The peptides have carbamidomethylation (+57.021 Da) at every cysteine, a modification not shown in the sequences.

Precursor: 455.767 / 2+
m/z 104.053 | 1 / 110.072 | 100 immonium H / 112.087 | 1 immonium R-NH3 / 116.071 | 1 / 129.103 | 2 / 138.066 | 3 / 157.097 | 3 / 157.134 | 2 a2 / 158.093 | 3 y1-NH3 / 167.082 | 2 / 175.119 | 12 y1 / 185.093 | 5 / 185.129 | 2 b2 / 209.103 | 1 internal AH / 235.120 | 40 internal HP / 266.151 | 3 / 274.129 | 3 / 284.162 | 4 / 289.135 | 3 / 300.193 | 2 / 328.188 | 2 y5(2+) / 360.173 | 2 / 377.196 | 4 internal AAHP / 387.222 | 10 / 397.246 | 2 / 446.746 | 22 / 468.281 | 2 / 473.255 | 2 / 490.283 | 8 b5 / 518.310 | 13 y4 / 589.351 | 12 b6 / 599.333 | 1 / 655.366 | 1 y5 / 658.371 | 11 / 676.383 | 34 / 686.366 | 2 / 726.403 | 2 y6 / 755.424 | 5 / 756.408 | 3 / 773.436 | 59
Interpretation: LAAHPVFR, secure
PTMs: none
Formula: C43H67N13O9
Explained intensity: 52%
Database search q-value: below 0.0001
Order not shown by the fragments: L1-A2

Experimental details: Source species: Bombyx mori. Cleavage enzyme: trypsin. Mass spectrometer Orbitrap Exploris 480, fragmentation HCD.